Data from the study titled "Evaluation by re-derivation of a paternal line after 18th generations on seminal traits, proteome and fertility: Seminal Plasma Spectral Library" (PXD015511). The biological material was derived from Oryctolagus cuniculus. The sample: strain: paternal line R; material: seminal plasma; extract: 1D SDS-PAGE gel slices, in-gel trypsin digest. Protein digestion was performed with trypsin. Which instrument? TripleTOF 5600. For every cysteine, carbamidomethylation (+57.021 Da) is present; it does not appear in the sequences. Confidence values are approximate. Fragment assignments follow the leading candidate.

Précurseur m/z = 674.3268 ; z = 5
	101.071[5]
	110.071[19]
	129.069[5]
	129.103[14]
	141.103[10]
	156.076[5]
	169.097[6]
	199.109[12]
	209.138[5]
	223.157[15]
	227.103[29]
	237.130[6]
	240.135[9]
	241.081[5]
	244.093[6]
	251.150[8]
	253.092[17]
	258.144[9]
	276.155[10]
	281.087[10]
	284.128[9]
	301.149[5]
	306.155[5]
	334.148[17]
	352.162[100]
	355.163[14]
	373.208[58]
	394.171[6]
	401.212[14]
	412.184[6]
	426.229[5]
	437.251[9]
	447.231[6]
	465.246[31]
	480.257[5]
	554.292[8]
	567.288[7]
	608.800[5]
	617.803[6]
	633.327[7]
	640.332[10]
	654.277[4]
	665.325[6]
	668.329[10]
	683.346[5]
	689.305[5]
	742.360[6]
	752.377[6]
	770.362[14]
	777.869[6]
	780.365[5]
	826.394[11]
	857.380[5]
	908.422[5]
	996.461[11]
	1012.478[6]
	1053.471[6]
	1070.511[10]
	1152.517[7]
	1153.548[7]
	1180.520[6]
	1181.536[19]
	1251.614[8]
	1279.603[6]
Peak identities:
ion	m/z
imm Q	101.071
imm H	110.071
y1-H2O	129.103
int. PA-CO	141.103
int. PA	169.097
int. PE-CO	199.109
int. HI-CO	223.157
int. PE	227.103
int. APA	240.135
int. DQ	244.093
int. HI	251.150
int. DH	253.092
y2-H2O	258.144
y2	276.155
b3-H2O	334.148
b3	352.162
int. PAAD	355.163
y3	373.208
int. PEGQ	412.184
a4	437.251
b4-H2O	447.231
b4	465.246
int. KDHV	480.257
int. PAKEQ	554.292
b11-H2O^2	608.800
b11^2	617.803
b6	633.327
y13^2	742.360
y14^2	777.869
y15^2	826.394
y11-H2O	1279.603
Best match: VDHIPAKEQESPEGQAPAADQETSKDHVPEK
ID confidence: 90%
PTMs: none | Chemical formula: C142H223N41O54 | Error: +0.4 ppm | Source protein: Semen coagulum protein (SVP200, A0A7M1IL81) | Position in protein: 740-770 | Organism: Oryctolagus cuniculus | Stretches of unproven order: V1-H3, P5-A6, K7-S11, P12-A16, A19-V28, E30-K31